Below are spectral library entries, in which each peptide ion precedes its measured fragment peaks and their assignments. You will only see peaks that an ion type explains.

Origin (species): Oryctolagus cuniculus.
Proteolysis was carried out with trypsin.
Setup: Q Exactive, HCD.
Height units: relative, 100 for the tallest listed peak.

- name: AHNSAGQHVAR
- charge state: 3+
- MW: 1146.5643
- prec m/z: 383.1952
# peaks
101.071 -> I=6 imm. Q
110.072 -> I=100 imm. H
112.087 -> I=2 imm. R-NH3
141.066 -> I=2 int SA-H2O
158.092 -> I=4 y1-NH3
159.076 -> I=4 int SA
174.087 -> I=8 int NS-CO
175.119 -> I=18 y1
181.108 -> I=15 a2
184.071 -> I=3 int NS-H2O
202.082 -> I=6 int NS
209.103 -> I=22 b2
209.140 -> I=6 int HV-CO
229.129 -> I=5 y2-NH3
237.134 -> I=6 int HV
241.645 -> I=9 y4²⁺
246.156 -> I=14 y2
252.109 -> I=3 int HN
297.160 -> I=2 y5-NH3²⁺
305.136 -> I=2 b3-H2O
306.119 -> I=2 b3-NH3
323.146 -> I=6 b3
325.671 -> I=2 y6-NH3²⁺
328.197 -> I=2 y3-NH3
339.141 -> I=3 int HNS
345.224 -> I=14 y3
410.177 -> I=2 b4
463.206 -> I=2 b5-H2O
465.257 -> I=3 y4-NH3
481.216 -> I=2 b5
482.283 -> I=12 y4
593.315 -> I=3 y5-NH3
650.337 -> I=3 y6-NH3
667.360 -> I=4 y6
738.398 -> I=7 y7
Posterior probability: 0.99

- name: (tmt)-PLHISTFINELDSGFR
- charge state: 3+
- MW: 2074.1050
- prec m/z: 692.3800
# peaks
110.071 -> I=100 imm. H
120.081 -> I=37 imm. F
175.119 -> I=17 y1
230.171 -> I=18 tag ion
289.186 -> I=62 b3²⁺
345.729 -> I=24 b4²⁺
380.238 -> I=10 b5-H2O²⁺
389.244 -> I=23 b5²⁺
412.311 -> I=14 a2
430.763 -> I=16 b6-H2O²⁺
439.767 -> I=11 b6²⁺
440.307 -> I=73 b2
466.240 -> I=55 y4
549.370 -> I=15 a3
577.367 -> I=43 b3
581.267 -> I=12 y5
937.433 -> I=31 y8
Posterior probability: 0.99

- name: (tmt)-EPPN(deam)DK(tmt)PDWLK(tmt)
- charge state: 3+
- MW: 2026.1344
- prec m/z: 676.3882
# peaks
230.170 -> I=100 tag ion
328.116 -> I=7 int PN(deam)D
331.218 -> I=37 a1
359.212 -> I=59 b1
376.275 -> I=28 y1
425.166 -> I=12 int PPN(deam)D
456.266 -> I=8 b2
489.359 -> I=8 y2
622.892 -> I=20 y6²⁺
668.344 -> I=17 b4
680.405 -> I=7 y7²⁺
783.374 -> I=13 b5
786.442 -> I=10 y9²⁺
834.968 -> I=9 y10²⁺
835.473 -> I=17 y10²⁺ 13C
887.518 -> I=15 y5
897.447 -> I=7 int PN(deam)DK(tmt)PD
Posterior probability: 0.98